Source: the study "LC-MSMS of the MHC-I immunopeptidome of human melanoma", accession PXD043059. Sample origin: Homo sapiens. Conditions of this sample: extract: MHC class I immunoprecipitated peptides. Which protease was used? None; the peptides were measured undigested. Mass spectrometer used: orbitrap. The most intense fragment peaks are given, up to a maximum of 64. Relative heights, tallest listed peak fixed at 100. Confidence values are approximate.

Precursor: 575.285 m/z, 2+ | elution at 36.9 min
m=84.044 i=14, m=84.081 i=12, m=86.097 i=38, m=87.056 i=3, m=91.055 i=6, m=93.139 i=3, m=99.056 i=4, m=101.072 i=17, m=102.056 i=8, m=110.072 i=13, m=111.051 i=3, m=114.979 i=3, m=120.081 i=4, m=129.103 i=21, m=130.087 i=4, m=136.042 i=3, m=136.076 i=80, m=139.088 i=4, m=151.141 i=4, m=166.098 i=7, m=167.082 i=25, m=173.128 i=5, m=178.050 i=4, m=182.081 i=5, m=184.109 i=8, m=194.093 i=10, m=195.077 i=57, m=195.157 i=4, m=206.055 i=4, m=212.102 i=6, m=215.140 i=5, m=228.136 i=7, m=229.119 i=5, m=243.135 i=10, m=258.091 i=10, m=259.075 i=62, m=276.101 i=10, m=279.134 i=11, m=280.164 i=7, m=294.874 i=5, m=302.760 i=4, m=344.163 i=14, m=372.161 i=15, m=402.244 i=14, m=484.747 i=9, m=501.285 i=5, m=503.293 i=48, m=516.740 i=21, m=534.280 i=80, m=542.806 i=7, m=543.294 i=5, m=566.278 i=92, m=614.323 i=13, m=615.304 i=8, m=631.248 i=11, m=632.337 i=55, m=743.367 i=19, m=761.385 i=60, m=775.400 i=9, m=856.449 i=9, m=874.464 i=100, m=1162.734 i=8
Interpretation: QM(+15.99)LEETRQV [0.99]
PTMs: oxidation on M2; Chemical formula: C46H80N14O18S; Theoretical neutral mass: 1148.5496 Da; Share of listed intensity explained: 58%; Bond coverage: 6 of 8; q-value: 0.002; Protein match: Sodium/myo-inositol cotransporter (SLC5A3, P53794); Position in protein: 686-694; Neutral mass: 1148.555 Da; Order not shown by the fragments: Q1-M2, R7-Q8
Peak annotations:
| m/z | ion |
|---|---|
| 402.244 | y3 |
| 503.293 | y4 |
| 632.337 | y5 |
| 761.385 | y6 |
| 874.464 | y7 |
| 276.101 | b2 |
| 516.740 | b8^2+ |
| 228.136 | y2-H2O |
| 229.119 | y2-NH3 |
| 614.323 | y5-H2O |
| 615.304 | y5-NH3 |
| 743.367 | y6-H2O |
| 856.449 | y7-H2O |
| 212.102 | b2-CH4SO |
| 258.091 | b2-H2O |
| 259.075 | b2-NH3 |
| 372.161 | b3-NH3 |
| 101.072 | a1 |
| 566.278 | precursor-H2O^2+ |
| 215.140 | internal LE-CO |
| 243.135 | internal LE |
| 84.044 | Imm-E-H2O |
| 86.097 | Imm-L/I |
| 102.056 | Imm-E |